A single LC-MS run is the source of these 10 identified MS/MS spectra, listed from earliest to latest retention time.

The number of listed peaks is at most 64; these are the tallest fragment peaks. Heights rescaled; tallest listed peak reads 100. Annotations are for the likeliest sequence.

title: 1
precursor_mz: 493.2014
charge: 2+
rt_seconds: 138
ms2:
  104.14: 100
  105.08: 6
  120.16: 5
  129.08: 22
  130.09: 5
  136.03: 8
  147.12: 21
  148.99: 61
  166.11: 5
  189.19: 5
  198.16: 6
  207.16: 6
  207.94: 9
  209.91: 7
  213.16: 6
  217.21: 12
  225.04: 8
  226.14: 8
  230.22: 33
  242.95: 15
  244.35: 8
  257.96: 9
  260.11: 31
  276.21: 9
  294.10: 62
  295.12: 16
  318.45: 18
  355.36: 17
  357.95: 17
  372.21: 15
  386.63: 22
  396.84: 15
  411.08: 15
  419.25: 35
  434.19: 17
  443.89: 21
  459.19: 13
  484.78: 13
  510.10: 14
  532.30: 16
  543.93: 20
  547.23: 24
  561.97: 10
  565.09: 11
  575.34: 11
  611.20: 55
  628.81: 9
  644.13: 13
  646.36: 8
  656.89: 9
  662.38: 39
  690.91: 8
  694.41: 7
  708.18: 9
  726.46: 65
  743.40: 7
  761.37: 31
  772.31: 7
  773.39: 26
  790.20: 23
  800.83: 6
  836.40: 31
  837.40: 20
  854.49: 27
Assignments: y1 +K (147.12), y2 +M(ox) (294.10), y4 +SE (510.10), y5 +T (611.20), y6 +D (726.46), y7 +Q (854.49), b2 +MQ (260.11), y1-H2O (129.08), y2-H2O (276.21), b2-NH3 (242.95), b4-NH3 (459.19)
Possible peptides:
* MQDTSEM(ox)K, probability 99%
Modified residues: oxidation on M7
Theoretical neutral mass: 984.3892 Da
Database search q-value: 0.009

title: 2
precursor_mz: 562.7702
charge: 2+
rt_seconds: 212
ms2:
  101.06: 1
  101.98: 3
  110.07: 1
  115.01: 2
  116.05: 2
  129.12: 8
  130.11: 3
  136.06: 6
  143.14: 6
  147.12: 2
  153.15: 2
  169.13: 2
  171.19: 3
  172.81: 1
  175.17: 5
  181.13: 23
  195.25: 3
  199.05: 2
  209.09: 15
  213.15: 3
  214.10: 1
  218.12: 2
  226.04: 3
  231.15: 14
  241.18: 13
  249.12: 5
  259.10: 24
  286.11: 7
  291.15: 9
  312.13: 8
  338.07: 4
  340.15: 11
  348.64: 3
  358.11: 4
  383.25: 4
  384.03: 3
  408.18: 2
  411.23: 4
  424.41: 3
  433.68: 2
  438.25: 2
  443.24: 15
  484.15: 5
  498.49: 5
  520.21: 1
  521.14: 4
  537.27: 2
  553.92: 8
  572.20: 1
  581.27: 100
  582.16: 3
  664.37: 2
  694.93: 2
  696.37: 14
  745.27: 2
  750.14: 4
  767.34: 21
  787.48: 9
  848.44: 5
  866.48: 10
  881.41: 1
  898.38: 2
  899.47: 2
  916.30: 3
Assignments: y1 +R (175.17), y2 +H (312.13), y3 +A (383.25), y4 +T (484.15), y5 +P (581.27), y5^2 (291.15), y6 +D (696.37), y6^2 (348.64), y7 +A (767.34), y8 +V (866.48), y8^2 (433.68), b2 +EE (259.10), b3 +V (358.11), y8-H2O (848.44), b2-H2O (241.18), b3-H2O (340.15), b4-H2O (411.23), a1 (101.98), a2 (231.15), prec-H2O^2 (553.92), Imm-H (110.07), y5 13C (582.16)
Possible peptides:
* EEVADPTAHR, probability 99%
Modified residues: none
Theoretical neutral mass: 1123.5258 Da
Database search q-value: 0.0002

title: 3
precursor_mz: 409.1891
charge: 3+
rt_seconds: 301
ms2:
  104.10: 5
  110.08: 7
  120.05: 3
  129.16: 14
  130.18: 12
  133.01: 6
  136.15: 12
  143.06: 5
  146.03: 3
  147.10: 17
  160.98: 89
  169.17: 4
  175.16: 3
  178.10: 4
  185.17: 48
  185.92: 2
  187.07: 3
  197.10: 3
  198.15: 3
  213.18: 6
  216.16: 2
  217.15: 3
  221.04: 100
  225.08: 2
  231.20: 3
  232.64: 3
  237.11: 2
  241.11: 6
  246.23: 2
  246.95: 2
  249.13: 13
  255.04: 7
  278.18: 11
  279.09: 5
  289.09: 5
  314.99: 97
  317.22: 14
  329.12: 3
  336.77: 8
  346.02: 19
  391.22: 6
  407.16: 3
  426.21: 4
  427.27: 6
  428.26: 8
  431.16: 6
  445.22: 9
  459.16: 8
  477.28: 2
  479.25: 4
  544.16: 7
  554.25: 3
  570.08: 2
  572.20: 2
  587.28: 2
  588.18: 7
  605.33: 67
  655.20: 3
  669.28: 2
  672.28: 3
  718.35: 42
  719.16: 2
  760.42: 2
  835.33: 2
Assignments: y1 +K (147.10), y2 +M (278.18), y3 +L (391.22), y4 +Y (554.25), y5 +D (669.28), b3 +KHC(cam) (426.21), b5 +MD (672.28), b5^2 (336.77), b6 +Y (835.33), b7^3 +L (317.22), y1-H2O (129.16), b2-NH3 (249.13), Imm-M (104.10), Imm-H (110.08), Imm-Y (136.15)
Possible peptides:
* KHC(cam)MDYLMK, probability 90%
Modified residues: carbamidomethylation on C3
Theoretical neutral mass: 1224.5454 Da
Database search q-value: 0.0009

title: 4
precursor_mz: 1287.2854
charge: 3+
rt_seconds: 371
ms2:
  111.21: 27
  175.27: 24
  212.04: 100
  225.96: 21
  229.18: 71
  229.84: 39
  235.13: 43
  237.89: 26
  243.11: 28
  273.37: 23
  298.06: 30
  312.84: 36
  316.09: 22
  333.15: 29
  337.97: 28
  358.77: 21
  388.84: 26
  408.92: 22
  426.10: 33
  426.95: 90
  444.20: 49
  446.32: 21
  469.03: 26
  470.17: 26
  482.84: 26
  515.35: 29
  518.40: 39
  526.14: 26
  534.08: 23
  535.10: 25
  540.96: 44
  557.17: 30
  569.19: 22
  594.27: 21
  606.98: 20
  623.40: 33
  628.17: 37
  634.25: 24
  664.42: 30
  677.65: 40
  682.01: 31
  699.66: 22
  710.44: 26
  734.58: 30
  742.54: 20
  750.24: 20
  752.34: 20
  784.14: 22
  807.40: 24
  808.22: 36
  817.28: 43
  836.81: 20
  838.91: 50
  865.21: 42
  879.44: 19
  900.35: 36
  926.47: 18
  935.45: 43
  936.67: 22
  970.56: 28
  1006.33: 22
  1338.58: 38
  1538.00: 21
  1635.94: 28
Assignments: y1 +R (175.27), y4 +HTL (526.14), y5 +P (623.40), y6 +S (710.44), y7 +P (807.40), y9 +AG (935.45), y10 +A (1006.33), y17^2 (879.44), y24^3 (808.22), b2 +NN (229.18), b3 +S (316.09), b4 +Q (444.20), b5 +I (557.17), b6 +A (628.17), b9 +SGQ (900.35), b2-NH3 (212.04), b3-H2O (298.06), b4-H2O (426.10)
Possible peptides:
* NNSQIASGQNQPQAAAGSHQLSMGQPHNAAGPSPHTLR, probability 90%
Modified residues: none
Theoretical neutral mass: 3858.8317 Da
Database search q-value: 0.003

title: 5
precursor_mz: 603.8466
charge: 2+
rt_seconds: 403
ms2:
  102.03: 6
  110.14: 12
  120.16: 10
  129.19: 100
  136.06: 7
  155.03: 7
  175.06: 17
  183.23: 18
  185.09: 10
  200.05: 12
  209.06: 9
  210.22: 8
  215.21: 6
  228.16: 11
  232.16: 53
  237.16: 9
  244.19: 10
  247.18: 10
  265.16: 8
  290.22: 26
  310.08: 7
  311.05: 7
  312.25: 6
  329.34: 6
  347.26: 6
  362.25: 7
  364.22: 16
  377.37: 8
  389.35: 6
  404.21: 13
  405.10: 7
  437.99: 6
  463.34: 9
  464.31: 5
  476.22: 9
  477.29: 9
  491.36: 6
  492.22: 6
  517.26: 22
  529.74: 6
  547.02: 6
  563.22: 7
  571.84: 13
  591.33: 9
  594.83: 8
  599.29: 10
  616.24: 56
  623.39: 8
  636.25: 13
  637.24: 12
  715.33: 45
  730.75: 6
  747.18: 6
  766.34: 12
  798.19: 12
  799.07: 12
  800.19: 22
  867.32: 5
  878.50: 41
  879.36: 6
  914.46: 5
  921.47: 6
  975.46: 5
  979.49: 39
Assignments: y1 +R (175.06), y2 +G (232.16), y3 +D (347.26), y4 +G (404.21), y5 +I (517.26), y6 +V (616.24), y7 +V (715.33), y8 +Y (878.50), y9 +T (979.49), b2 +KV (228.16), b3 +T (329.34), b5 +YV (591.33), b9 (975.46), y6-NH3 (599.29), b3-H2O (311.05), a2 (200.05), prec-H2O^2 (594.83), Imm-Y (136.06), y8 13C (879.36)
Possible peptides:
* KVTYVVIGDGR, probability 99%
Modified residues: none
Theoretical neutral mass: 1205.6768 Da
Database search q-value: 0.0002

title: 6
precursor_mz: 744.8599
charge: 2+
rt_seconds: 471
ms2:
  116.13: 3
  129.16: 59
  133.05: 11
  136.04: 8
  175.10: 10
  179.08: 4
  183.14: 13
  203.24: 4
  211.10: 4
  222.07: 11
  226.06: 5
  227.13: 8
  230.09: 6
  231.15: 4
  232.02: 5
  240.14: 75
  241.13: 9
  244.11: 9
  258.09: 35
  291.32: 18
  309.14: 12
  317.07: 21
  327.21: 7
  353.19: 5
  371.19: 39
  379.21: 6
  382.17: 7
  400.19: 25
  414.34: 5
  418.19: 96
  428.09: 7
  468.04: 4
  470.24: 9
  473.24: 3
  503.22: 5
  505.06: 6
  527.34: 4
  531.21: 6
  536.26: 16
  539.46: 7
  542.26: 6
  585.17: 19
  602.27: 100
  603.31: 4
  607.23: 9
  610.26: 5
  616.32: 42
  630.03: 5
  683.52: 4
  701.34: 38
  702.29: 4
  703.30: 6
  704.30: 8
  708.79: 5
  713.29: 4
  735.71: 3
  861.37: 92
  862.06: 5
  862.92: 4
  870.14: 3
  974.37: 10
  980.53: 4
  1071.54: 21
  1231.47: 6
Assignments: y1 +R (175.10), y5 (602.27), y6 +V (701.34), y7 +C(cam) (861.37), y8 +I (974.37), y9 +P (1071.54), y9^2 (536.26), y10 +C(cam) (1231.47), y10^2 (616.32), b2 +EK (258.09), b3 +C(cam) (418.19), y3-H2O (327.21), y5-NH3 (585.17), b2-H2O (240.14), b3-H2O (400.19), b5-H2O (610.26), a2 (230.09), y5 13C (603.31), y6 13C (702.29)
Possible peptides:
* EKC(cam)PIC(cam)VPC(cam)GLR, probability 99%
Modified residues: carbamidomethylation on C3, carbamidomethylation on C6 and carbamidomethylation on C9
Theoretical neutral mass: 1487.7047 Da
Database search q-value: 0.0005

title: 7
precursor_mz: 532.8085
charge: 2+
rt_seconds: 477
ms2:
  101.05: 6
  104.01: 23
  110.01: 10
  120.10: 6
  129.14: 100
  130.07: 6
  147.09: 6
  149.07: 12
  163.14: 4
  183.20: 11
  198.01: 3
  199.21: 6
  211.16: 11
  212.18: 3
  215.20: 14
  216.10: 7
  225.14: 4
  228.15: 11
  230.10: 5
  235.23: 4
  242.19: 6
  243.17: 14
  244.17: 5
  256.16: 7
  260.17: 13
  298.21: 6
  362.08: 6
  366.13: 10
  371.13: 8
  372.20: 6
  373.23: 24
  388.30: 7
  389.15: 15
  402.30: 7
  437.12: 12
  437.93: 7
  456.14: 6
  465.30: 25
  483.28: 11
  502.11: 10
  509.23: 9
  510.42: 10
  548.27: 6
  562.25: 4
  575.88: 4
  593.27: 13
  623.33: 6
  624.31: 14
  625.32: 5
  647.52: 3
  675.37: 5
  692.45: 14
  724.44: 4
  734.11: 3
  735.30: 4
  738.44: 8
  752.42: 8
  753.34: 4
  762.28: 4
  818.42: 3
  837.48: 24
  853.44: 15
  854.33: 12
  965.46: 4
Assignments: y2 +SG (163.14), y4 +PL (373.23), y5 +H (510.42), y6 +L (623.33), y7 +D (738.44), y8 +V (837.48), y9^2 +K (483.28), b2 +VK (228.15), b6 (692.45), b2-NH3 (211.16), b6-NH3 (675.37), Imm-H (110.01)
Possible peptides:
* VKVDLHPLSG, probability 98%
Modified residues: none
Theoretical neutral mass: 1063.6026 Da
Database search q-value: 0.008

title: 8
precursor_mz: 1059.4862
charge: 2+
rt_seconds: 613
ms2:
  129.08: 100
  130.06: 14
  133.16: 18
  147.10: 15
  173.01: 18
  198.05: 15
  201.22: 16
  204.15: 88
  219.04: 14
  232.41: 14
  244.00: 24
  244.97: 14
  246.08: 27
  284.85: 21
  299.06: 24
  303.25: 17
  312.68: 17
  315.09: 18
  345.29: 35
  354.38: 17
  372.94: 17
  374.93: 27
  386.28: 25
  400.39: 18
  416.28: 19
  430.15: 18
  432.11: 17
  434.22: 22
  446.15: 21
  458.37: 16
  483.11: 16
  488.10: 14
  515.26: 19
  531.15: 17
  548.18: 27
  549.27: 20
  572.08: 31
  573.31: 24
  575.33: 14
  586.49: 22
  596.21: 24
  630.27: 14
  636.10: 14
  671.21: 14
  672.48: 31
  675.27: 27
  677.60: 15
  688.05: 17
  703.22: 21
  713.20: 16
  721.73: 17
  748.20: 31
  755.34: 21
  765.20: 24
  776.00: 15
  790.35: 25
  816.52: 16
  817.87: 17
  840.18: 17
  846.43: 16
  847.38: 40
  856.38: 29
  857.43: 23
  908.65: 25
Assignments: y1 +K (147.10), y2 +G (204.15), y3 +V (303.25), y4 +M (434.22), y5 +N (548.18), y7 +AE (748.20), b6 (572.08), b7 +M (703.22), y1-H2O (129.08), y5-NH3 (531.15), a7 (675.27), y8 or b9 (847.38)
Possible peptides:
* KVTAGDMGSYTC(cam)VAENMVGK, probability 99%
Modified residues: carbamidomethylation on C12
Theoretical neutral mass: 2116.9591 Da
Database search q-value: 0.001

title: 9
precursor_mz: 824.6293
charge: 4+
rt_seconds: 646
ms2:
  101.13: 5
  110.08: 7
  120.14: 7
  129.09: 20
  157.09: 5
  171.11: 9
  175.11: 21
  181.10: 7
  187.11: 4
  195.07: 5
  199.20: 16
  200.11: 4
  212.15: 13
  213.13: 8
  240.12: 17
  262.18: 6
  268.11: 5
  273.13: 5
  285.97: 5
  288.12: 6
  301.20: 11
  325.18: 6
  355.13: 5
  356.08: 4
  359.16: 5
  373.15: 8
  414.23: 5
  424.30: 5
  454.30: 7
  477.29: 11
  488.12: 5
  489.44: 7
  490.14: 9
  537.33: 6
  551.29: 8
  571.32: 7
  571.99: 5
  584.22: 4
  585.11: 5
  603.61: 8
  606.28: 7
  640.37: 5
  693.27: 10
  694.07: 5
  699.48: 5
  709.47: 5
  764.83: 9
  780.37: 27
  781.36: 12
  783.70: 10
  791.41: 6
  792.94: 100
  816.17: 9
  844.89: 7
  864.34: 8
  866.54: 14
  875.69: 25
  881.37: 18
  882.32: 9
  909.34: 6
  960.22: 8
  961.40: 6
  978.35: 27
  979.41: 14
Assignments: y1 +R (175.11), y2 +S (262.18), y4 +TN (477.29), y5 +E (606.28), y6 +S (693.27), y7 +S (780.37), y8 +T (881.37), y9 +P (978.35), b3 +EKD (373.15), b3^2 (187.11), b4 +D (488.12), b5^2 +G (273.13), b15^2 (875.69), y1-H2O (157.09), y3-NH3 (359.16), y8-NH3 (864.34), b2-H2O (240.12), b3-H2O (355.13), a8 (909.34), y16^2 or b15-H2O^2 (866.54), Imm-H (110.08), Imm-F (120.14), y6 13C (694.07), y7 13C (781.36), y8 13C (882.32), y9 13C (979.41)
Possible peptides:
* EKDDGMNFTQC(cam)HTANIQTLIPTSSETNSR, probability 99%
Modified residues: carbamidomethylation on C11
Theoretical neutral mass: 3294.4881 Da
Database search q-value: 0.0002

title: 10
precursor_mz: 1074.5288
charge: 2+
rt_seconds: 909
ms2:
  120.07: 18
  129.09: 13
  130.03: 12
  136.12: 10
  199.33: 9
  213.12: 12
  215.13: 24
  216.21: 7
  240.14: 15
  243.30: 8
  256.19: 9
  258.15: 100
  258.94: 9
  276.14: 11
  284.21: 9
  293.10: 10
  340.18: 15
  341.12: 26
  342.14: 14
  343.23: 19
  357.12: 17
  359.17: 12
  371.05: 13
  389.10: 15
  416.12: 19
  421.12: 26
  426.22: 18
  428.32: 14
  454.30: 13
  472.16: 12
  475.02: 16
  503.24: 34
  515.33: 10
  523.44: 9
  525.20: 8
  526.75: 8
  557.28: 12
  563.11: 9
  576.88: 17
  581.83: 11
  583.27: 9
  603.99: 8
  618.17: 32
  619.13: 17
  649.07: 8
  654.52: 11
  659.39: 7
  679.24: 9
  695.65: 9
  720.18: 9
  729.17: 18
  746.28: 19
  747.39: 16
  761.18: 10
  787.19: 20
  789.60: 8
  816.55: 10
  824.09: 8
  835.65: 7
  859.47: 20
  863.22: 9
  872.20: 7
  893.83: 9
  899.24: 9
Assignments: y2 +EK (276.14), y3 +L (389.10), y4 +N (503.24), y5 +D (618.17), y6 +Q (746.28), y7 +L (859.47), b3 +SGL (258.15), b4 +I (371.05), b5 +T (472.16), y1-H2O (129.09), b3-H2O (240.14), b5-H2O (454.30), a4 (343.23), a7 (659.39), Imm-F (120.07), Imm-Y (136.12), y5 13C (619.13)
Possible peptides:
* SGLITSQYFYELQDNLEK, probability 99%
Modified residues: none
Theoretical neutral mass: 2147.0423 Da
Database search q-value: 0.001

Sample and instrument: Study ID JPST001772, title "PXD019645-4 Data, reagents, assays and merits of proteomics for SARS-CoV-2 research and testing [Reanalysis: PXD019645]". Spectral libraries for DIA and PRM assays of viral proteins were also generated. Enzyme: trypsin. MS/MS acquired on Orbitrap Fusion Lumos. The fragment scans are low resolution (about ±0.5 m/z).